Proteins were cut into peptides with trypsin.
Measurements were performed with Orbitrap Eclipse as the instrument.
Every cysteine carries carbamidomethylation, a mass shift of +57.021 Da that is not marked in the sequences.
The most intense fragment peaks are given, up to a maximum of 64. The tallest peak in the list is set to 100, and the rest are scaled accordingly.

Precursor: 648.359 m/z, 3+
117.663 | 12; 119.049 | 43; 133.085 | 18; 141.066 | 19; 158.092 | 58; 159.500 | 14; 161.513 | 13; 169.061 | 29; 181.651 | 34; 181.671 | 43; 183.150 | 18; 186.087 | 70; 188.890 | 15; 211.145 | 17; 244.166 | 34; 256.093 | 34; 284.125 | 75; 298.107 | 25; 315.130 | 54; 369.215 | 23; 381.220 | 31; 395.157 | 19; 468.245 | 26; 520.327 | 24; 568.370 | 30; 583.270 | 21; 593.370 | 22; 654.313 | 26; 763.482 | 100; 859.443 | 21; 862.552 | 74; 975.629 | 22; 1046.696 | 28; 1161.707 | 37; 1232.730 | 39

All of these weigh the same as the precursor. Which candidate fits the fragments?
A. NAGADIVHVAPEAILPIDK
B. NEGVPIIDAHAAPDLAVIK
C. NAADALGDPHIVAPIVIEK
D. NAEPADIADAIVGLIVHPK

D (NAEPADIADAIVGLIVHPK).

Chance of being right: 0.99
Labelled peaks: 158.092 a2, 169.061 b2-NH3, 186.087 b2, 244.166 y2, 284.125 internal PAD, 298.107 b3-NH3, 315.130 b3, 381.220 y3, 395.157 b4-NH3, 468.245 internal PADIA, 583.270 internal PADIAD, 593.370 y5, 763.482 y7, 862.552 y8, 975.629 y9, 1161.707 y11, 1232.730 y12